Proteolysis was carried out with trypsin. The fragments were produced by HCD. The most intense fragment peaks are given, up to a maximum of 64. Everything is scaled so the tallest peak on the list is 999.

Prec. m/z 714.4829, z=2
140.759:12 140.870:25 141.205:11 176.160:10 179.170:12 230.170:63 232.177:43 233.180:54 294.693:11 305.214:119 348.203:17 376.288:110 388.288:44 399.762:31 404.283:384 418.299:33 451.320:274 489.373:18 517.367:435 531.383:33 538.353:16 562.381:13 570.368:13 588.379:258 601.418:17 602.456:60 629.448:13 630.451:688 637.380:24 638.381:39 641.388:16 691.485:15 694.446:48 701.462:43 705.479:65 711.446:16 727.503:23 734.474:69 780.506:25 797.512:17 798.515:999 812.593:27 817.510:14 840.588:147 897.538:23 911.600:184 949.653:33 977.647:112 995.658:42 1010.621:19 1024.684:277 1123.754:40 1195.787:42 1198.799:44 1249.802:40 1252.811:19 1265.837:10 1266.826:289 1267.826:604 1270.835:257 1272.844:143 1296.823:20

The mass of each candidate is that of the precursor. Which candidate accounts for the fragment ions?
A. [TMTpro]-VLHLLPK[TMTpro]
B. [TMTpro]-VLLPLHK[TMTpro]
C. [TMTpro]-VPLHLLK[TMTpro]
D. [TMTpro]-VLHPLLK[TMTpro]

[TMTpro]-VLLPLHK[TMTpro], candidate B.

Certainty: 99%
Peaks accounted for: 798.515: y4 | 630.451: b3 | 517.367: b2 | 404.283: b1 | 1024.684: y6 | 451.320: y1 | 588.379: y2 | 911.600: y5 | 840.588: b5 | 305.214: intact tag | 977.647: b6 | 376.288: a1 | 705.479: parent-H2O++ | 602.456: a3 | 701.462: y3 | 949.653: a6 | 399.762: y4++ | 812.593: a5 | 780.506: y4-H2O | 727.503: b4 | 489.373: a2 | 348.203: PLH internal | 570.368: y2-H2O